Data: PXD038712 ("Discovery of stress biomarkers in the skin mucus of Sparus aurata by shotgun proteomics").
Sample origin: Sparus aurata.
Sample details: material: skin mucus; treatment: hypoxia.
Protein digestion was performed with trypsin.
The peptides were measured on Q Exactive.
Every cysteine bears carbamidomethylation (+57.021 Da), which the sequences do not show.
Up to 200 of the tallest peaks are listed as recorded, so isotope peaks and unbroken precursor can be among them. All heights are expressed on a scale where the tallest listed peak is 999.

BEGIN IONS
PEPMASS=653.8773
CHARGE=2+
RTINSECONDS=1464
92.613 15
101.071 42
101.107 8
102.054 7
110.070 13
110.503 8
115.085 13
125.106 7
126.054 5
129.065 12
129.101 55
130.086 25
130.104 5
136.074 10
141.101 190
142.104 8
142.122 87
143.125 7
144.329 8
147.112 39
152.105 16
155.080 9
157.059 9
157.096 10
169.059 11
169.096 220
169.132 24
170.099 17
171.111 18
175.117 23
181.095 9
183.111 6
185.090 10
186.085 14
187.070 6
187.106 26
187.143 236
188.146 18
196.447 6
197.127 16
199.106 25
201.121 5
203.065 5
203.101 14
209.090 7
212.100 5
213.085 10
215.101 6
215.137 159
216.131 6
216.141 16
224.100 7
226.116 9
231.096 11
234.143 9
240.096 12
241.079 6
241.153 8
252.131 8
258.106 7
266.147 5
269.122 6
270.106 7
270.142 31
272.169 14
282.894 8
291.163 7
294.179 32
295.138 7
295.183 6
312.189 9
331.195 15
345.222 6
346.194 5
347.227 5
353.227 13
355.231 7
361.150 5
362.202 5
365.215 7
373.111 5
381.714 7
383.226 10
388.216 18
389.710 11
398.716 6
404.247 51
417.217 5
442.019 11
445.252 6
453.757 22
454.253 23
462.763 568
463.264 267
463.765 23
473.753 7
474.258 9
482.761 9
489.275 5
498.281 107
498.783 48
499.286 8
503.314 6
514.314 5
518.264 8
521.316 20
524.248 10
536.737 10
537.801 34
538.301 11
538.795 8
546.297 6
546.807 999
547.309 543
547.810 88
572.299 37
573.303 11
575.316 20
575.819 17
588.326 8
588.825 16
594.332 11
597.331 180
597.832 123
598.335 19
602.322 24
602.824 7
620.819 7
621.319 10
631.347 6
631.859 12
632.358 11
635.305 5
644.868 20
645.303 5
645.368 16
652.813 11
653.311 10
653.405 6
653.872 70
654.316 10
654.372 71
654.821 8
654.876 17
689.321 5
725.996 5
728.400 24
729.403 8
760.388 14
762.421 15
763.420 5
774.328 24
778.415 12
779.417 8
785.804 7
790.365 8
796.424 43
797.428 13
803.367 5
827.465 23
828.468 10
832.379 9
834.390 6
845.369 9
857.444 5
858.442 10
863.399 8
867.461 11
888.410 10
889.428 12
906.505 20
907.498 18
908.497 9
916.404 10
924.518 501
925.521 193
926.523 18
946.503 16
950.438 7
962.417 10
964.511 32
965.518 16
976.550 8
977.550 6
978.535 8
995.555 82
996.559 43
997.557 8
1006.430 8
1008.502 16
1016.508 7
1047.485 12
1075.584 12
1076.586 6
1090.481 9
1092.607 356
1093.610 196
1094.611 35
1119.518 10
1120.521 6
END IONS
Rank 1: ITPAPVRPSGPSK (prob. 99%)
Modified residues: none | Molecular formula: C58H99N17O17 | Precursor mass error: -0.3 ppm | Protein match: Coatomer subunit delta (ARCN1, A0A671UKN7) | Taxon: Sparus aurata | Observed mass: 1305.740 Da
Marked peaks:
y1 +K 147.11
y2 +S 234.14
y3 +P 331.20
y4 +G 388.22
y6 +PS 572.30
y7 +R 728.40
y8 +V 827.47
y9 +P 924.52
y9++ 462.76
y10 +A 995.56
y10++ 498.28
y11 +P 1092.61
y11++ 546.81
y12++ +T 597.33
b2 +IT 215.14
b3 +P 312.19
b4 +A 383.23
b10 976.55
y1-H2O 129.10
y1-NH3 130.09
y2-H2O 216.13
y9-H2O 906.51
y9-H2O++ 453.76
y9-NH3++ 454.25
y10-NH3 978.54
y10-H2O++ 489.28
y11-NH3 1075.58
y11-H2O++ 537.80
y12-H2O++ 588.33
b2-H2O 197.13
b3-H2O 294.18
b4-H2O 365.22
a2 187.14
a4 355.23
p-H2O++ 644.87
p++ 653.87
PA-CO internal 141.10
GP internal 155.08
PS-CO internal 157.10
PA internal 169.10
TP-CO internal 171.11
TP-H2O internal 181.10
PS internal 185.09
TP internal 199.11
TPA-H2O internal 252.13
PAP internal 266.15
TPA internal 270.14
PVR internal 353.23
PAPVR internal 521.32
PVRPSG internal 594.33
Imm-K 101.11
y1-H2O iso1 130.10
PA-CO internal iso1 142.10
PA internal iso1 170.10
a2 iso1 188.15
b2 iso1 216.14
b3-H2O iso1 295.18
y9++ iso1 463.26
y9++ iso2 463.77
y10++ iso1 498.78
y10++ iso2 499.29
y11-H2O++ iso1 538.30
y11++ iso1 547.31
y11++ iso2 547.81
y6 iso1 573.30
y12++ iso1 597.83
y12++ iso2 598.34
p-H2O++ iso1 645.37
p++ iso1 654.37
p++ iso2 654.88
y7 iso1 729.40
y8 iso1 828.47
y9 iso1 925.52
y9 iso2 926.52
b10 iso1 977.55
y10 iso1 996.56
y10 iso2 997.56
y11-NH3 iso1 1076.59
y11 iso1 1093.61
y11 iso2 1094.61